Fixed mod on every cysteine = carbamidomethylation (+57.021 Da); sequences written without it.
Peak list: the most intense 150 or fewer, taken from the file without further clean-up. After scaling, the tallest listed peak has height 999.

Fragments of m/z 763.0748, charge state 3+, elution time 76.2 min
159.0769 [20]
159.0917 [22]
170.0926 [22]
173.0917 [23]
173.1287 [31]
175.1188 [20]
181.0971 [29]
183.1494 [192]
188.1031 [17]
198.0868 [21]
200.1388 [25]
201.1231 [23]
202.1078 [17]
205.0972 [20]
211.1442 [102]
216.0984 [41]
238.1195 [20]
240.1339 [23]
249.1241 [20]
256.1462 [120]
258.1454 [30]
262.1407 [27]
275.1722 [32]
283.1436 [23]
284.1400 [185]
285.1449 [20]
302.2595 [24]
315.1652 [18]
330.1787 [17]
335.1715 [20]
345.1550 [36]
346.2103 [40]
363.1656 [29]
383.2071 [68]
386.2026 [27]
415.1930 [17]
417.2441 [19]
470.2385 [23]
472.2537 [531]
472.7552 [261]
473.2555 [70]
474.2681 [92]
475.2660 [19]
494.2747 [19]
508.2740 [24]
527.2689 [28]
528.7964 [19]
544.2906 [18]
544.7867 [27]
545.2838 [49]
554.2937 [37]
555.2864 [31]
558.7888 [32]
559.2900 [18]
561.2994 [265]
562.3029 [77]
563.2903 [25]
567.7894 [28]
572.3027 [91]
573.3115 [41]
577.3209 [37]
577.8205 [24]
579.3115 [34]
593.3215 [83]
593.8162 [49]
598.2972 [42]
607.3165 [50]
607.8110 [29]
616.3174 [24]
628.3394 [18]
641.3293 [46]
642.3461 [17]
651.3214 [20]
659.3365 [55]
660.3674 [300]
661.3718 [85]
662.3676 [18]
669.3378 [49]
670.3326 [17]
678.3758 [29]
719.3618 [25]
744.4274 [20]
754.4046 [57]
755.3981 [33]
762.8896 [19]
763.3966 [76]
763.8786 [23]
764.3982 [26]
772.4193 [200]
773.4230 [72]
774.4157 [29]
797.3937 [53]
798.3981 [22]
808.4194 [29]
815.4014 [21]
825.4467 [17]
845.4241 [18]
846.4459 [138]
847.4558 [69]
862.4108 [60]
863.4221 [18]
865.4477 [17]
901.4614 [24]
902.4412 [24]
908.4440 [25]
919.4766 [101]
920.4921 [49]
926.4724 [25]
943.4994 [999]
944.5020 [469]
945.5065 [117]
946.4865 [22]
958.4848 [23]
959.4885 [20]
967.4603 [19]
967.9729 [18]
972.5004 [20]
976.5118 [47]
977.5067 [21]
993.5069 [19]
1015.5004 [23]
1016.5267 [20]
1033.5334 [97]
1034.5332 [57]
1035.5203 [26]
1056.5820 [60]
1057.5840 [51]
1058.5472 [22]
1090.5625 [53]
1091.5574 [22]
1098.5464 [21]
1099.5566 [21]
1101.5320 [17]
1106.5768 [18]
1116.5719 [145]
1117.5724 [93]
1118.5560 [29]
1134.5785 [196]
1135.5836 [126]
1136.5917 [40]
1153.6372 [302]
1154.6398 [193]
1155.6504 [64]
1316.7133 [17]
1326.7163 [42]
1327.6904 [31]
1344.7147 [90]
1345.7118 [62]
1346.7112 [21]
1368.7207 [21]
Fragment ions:
275.1722	y2 +QK
346.2103	y3 +A
417.2441	y4 +A
474.2681	y5 +G
561.2994	y6 +S
660.3674	y7 +V
846.4459	y8 +W
943.4994	y9 +P
472.2537	y9²⁺
1056.5820	y10 +L
528.7964	y10²⁺
1153.6372	y11 +P
577.3209	y11²⁺
1368.7207	y14 +GGT
258.1454	b2 +KE
386.2026	b3 +Q
572.3027	b5 +SV
659.3365	b6 +S
772.4193	b7 +I
976.5118	b9 +FG
1033.5334	b10 +G
1134.5785	b11 +T
567.7894	b11²⁺
616.3174	b12²⁺ +P
1344.7147	b13 +L
926.4724	y9-NH3
240.1339	b2-H2O
554.2937	b5-H2O
641.3293	b6-H2O
754.4046	b7-H2O
755.3981	b7-NH3
1116.5719	b11-H2O
558.7888	b11-H2O²⁺
607.3165	b12-H2O²⁺
1326.7163	b13-H2O
1327.6904	b13-NH3
744.4274	a7
1106.5768	a11
1316.7133	a13
159.0769	internal GT
173.1287	internal SI-CO
183.1494	internal PL-CO
188.1031	internal QS-CO
198.0868	internal QS-H2O
201.1231	internal SI
205.0972	internal FG
211.1442	internal PL
216.0984	internal QS
256.1462	internal PW-CO
284.1400	internal PW
315.1652	internal QSV
363.1656	internal FGGT
383.2071	internal PWV
470.2385	internal PWVS
494.2747	internal PLPW
598.2972	internal PWVSGA
159.0917	W immonium
285.1449	internal PW+i
472.7552	y9²⁺+i
473.2555	y9²⁺+2i
559.2900	b11-H2O²⁺+i
562.3029	y6+i
573.3115	b5+i
577.8205	y11²⁺+i
661.3718	y7+i
773.4230	b7+i
847.4558	y8+i
944.5020	y9+i
945.5065	y9+2i
977.5067	b9+i
1034.5332	b10+i
1057.5840	y10+i
1117.5724	b11-H2O+i
1135.5836	b11+i
1136.5917	b11+2i
1154.6398	y11+i
1155.6504	y11+2i
1345.7118	b13+i
1346.7112	b13+2i
Candidate: KEQSVSIFGGTPLPWVSGAAQK
Match confidence: near certain, 99%
Calculated monoisotopic mass: 2286.2008 Da
Backbone bonds with an ion: 18 of 21
Source protein: MRPL25 domain-containing protein (Esi_0058_0050, D7G4S4)
Taxon: Ectocarpus siliculosus
Observed mass: 2286.203 Da

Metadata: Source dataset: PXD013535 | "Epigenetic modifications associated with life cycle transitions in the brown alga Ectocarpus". Organism: Ectocarpus siliculosus. The sample: strain: Ec32; material: histones from isolated nuclei; extract: acid-extracted histones, SDS-PAGE gel band, protease digest. The protein sample was treated with trypsin for digestion. Instrument: Q Exactive HF-X; fragmentation: HCD.